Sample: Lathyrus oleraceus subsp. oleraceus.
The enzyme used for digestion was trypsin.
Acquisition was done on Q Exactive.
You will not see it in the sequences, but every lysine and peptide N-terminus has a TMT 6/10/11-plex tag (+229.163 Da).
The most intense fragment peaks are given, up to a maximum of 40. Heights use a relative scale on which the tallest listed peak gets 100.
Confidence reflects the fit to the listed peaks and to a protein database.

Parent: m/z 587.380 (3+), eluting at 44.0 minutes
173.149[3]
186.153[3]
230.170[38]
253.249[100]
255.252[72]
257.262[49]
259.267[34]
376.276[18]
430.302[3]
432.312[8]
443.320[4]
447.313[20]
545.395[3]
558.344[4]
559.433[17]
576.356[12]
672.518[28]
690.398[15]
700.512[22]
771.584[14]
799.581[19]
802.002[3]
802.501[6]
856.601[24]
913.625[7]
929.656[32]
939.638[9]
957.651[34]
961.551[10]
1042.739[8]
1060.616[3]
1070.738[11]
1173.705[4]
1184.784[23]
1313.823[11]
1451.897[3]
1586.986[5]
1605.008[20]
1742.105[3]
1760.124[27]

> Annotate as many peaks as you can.
376.276 = y1, 447.313 = y2, 576.356 = y3, 690.398 = y4, 961.551 = y7, 1060.616 = y8, 1173.705 = y9, 700.512 = b2, 799.581 = b3, 856.601 = b4, 957.651 = b5, 1070.738 = b6, 1184.784 = b7, 1313.823 = b8, 558.344 = y3-H2O, 939.638 = b5-H2O, 559.433 = a1, 672.518 = a2, 771.584 = a3, 929.656 = a5, 1042.739 = a6, 1760.124 = parent, 230.170 = whole tag

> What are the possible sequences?
KIVGTLNEAK, secure

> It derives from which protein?
Triose-phosphate isomerase (KIW84_033043, A0A9D4XZL2, Pisum sativum), residues 22 to 31; number of other genes with the same peptide: 1.

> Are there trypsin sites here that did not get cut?
After K1; 1 in total.

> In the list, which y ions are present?
y1, y2, y3, y4, y7, y8 and y9.